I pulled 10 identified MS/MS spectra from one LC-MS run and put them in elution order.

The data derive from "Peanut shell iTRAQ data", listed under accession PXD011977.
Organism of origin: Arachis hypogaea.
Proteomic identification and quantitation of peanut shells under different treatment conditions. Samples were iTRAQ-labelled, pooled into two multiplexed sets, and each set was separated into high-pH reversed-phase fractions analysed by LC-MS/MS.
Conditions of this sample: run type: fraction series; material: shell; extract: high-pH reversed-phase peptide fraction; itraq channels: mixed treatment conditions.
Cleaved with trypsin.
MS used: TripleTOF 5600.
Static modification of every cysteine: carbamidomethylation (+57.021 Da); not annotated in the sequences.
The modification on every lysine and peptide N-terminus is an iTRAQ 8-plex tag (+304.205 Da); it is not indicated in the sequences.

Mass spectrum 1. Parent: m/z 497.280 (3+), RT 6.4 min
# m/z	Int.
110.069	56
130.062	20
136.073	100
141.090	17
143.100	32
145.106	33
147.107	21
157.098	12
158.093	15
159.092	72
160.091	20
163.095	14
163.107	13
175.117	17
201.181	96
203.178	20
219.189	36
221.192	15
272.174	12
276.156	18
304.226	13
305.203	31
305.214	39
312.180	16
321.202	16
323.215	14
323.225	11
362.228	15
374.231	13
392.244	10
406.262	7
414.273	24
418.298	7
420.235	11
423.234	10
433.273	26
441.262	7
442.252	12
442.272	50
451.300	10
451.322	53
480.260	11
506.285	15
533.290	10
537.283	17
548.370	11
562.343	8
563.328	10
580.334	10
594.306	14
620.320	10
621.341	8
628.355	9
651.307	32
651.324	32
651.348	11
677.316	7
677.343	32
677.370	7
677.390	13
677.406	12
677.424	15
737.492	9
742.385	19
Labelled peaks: 451.322 [y1]; 677.406 [y3]; 442.272 [b1]; 628.355 [b2]; 742.385 [b3]; 562.343 [y2-H2O]; 563.328 [y2-NH3]; 423.234 [y5-NH3++]; 414.273 [a1]; 110.069 [imm(H)]; 159.092 [imm(W)]; 305.214 [tag ion]
Candidate: HWNAPEK (fairly confident, 95%)
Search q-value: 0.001

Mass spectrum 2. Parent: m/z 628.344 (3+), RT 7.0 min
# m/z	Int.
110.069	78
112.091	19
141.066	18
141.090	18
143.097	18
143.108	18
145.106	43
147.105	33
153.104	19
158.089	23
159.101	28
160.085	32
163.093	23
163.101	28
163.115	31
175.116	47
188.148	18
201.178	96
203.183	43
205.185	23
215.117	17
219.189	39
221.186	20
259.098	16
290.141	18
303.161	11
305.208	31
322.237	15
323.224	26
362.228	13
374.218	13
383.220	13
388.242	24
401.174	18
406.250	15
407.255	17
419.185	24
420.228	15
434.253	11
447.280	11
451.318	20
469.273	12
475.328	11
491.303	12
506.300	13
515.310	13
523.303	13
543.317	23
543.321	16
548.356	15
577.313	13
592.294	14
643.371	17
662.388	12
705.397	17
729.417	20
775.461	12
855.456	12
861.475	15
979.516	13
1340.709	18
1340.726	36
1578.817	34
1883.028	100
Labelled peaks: 175.116 [y1]; 290.141 [y2]; 419.185 [y3]; 1340.709 [y9]; 406.250 [b1]; 543.317 [b2]; 158.089 [y1-NH3]; 401.174 [y3-H2O]; 259.098 [y4-NH3++]; 515.310 [a2]; 662.388 [a3]; 110.069 [imm(H)]; 305.208 [tag ion]
Candidate: THFGGLKDEDR (fairly confident, 90%)
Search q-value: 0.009

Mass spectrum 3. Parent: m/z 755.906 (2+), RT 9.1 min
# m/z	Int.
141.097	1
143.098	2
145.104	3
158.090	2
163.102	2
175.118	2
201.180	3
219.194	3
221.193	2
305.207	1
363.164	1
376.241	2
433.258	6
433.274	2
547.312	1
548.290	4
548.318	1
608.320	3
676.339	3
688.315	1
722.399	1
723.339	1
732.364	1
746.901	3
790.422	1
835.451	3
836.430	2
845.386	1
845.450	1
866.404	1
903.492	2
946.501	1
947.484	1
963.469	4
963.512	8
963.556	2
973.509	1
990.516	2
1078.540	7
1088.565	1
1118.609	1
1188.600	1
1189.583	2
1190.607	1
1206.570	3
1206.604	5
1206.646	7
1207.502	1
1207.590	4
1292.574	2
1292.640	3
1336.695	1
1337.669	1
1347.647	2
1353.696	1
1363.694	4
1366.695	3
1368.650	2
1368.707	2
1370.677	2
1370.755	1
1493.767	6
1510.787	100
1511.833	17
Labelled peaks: 175.118 [y1]; 608.320 [y5]; 835.451 [y7]; 963.512 [y8]; 1078.540 [y9]; 433.274 [b1]; 903.492 [b5]; 990.516 [b6]; 1336.695 [b9]; 158.090 [y1-NH3]; 973.509 [b6-NH3]; 746.901 [parent-H2O++]
Candidate: QDQLNSQFAR (fairly confident, 90%)
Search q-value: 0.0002

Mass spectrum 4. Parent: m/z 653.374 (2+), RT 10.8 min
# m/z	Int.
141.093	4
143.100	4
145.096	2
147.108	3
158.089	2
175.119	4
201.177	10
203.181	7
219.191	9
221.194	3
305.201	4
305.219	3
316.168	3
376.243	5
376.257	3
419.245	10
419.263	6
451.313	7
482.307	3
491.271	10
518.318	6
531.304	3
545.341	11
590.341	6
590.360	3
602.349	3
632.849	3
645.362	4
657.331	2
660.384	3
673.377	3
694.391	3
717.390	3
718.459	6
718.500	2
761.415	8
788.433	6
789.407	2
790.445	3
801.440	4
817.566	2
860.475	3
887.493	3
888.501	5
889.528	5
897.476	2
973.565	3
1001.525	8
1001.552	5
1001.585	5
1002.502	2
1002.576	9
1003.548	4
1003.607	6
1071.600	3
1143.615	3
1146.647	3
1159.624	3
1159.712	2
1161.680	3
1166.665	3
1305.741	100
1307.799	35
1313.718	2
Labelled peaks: 175.119 [y1]; 545.341 [y5]; 717.390 [y7]; 788.433 [y8]; 887.493 [y9]; 419.263 [b1]; 518.318 [b2]; 761.415 [b5]; 860.475 [b6]; 973.565 [b7]; 158.089 [y1-NH3]; 1305.741 [parent]
Candidate: NVAGDVIGTR (fairly confident, 90%)
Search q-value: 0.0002

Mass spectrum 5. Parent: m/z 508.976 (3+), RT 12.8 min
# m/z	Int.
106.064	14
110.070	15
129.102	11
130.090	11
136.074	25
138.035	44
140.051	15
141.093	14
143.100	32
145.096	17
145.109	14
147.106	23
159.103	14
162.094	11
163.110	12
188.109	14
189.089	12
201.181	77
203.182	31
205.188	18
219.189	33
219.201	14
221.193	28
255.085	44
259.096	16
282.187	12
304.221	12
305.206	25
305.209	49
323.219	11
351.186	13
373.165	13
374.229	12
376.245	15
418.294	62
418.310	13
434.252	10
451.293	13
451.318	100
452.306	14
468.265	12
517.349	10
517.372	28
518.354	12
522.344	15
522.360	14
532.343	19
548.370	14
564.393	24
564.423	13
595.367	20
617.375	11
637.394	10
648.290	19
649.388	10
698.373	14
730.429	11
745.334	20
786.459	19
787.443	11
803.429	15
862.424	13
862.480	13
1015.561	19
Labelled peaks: 451.318 [y1]; 564.393 [y2]; 418.294 [b1]; 532.343 [b2]
Candidate: LNSEGGVLK (fairly confident, 95%)
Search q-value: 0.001

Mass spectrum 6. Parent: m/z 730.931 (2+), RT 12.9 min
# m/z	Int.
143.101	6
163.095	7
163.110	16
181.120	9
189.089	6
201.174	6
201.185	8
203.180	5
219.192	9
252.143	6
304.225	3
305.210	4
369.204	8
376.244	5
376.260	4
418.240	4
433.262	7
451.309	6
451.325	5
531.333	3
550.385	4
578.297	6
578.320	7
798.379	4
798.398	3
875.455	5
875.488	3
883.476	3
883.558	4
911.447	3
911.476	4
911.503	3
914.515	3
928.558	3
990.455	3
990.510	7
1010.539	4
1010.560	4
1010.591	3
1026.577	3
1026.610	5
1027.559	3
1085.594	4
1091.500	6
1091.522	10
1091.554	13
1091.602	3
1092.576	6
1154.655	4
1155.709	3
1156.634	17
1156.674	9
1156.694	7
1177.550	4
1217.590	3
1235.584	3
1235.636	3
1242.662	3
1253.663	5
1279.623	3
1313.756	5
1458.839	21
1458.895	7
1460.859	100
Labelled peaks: 451.325 [y1]; 550.385 [y2]; 883.558 [y5]; 1085.594 [y7]; 376.244 [b1]; 798.398 [b5]; 911.476 [b6]; 1010.539 [b7]; 883.476 [a6]; 1460.859 [parent]; 305.210 [tag ion]
Candidate: ASDYGLVK (fairly confident, 90%)
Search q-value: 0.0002

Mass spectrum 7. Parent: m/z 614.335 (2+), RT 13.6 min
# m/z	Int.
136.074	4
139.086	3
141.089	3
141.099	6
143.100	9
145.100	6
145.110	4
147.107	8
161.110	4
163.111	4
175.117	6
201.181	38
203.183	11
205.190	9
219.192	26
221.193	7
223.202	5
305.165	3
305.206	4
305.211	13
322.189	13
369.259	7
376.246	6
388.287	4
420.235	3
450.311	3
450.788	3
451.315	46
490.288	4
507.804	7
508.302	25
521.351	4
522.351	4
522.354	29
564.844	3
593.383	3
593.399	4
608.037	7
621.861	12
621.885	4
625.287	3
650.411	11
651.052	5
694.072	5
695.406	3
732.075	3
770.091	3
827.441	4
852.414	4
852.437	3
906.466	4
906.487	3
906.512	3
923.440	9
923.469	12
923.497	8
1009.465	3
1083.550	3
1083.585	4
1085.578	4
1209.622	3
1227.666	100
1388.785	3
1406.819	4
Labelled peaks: 175.117 [y1]; 322.189 [y2]; 625.287 [y5]; 852.414 [y7]; 376.246 [b1]; 490.288 [b2]; 906.466 [b6]; 305.211 [tag ion]
Candidate: ANLSSEFR (fairly confident, 90%)
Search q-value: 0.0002

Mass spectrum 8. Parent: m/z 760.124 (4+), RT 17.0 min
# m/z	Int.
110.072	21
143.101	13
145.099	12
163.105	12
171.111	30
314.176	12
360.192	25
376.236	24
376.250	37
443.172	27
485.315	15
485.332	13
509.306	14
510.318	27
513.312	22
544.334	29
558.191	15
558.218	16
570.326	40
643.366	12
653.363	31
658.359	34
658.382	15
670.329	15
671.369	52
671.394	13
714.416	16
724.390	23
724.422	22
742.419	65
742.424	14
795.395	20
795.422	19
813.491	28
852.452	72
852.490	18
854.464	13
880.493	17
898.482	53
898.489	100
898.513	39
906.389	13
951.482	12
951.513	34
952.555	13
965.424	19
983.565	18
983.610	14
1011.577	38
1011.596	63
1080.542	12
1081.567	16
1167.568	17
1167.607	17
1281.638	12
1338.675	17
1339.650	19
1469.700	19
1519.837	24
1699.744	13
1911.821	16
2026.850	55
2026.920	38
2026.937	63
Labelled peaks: 360.192 [y4]; 658.359 [y7]; 795.422 [y8]; 852.452 [y9]; 951.513 [y10]; 1080.542 [y11]; 1167.568 [y12]; 1281.638 [y13]; 1338.675 [y14]; 1469.700 [y15]; 1699.744 [y17]; 965.424 [y19++]; 2026.920 [y20]; 376.250 [b1]; 513.312 [b2]; 570.326 [b3]; 671.369 [b4]; 742.419 [b5]; 898.513 [b7]; 1011.596 [b8]; 1339.650 [b24++]; 906.389 [y18-NH3++]; 1911.821 [y19-H2O]; 653.363 [b4-H2O]; 724.390 [b5-H2O]; 880.493 [b7-H2O]; 485.315 [a2]; 171.111 [internal AV]; 110.072 [imm(H)]
Candidate: AHGTAVGLPTEDDMGNSEVGHNALGAGR (confident, 99%)
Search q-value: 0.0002

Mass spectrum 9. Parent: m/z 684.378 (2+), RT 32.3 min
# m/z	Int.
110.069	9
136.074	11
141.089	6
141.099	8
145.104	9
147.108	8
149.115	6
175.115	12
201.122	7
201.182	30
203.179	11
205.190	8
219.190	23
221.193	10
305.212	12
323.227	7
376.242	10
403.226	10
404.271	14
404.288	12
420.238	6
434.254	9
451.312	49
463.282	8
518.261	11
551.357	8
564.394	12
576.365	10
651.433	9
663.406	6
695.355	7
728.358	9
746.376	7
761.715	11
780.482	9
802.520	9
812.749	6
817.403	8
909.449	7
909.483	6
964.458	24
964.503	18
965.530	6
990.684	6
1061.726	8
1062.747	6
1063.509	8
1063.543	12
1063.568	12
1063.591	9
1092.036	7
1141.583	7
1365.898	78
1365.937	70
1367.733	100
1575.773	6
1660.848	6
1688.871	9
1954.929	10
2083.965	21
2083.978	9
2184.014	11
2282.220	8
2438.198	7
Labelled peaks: 403.226 [y3]; 518.261 [y4]; 746.376 [y6]; 817.403 [y7]; 964.458 [y8]; 404.288 [b1]; 551.357 [b2]; 965.530 [b6]; 728.358 [y6-H2O]; 305.212 [tag ion]
Candidate: VFALDDVER (fairly confident, 90%)
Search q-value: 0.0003

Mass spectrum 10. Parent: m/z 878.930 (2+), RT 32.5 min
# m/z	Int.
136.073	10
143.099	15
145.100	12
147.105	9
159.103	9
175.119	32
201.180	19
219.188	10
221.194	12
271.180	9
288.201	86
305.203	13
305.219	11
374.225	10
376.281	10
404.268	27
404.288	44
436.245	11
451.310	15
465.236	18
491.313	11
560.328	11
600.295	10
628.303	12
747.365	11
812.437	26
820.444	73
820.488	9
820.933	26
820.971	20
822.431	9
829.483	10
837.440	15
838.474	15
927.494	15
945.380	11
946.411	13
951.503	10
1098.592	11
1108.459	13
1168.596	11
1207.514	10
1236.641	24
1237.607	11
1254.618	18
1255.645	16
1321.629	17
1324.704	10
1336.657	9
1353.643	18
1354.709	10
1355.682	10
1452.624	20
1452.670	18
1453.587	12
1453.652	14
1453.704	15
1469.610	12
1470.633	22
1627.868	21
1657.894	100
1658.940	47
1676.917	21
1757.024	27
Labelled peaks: 175.119 [y1]; 747.365 [y6]; 1321.629 [y11]; 436.245 [b1]; 1453.704 [b10]; 946.411 [y8-NH3]
Candidate: MMNLTDELNSER (fairly confident, 90%)
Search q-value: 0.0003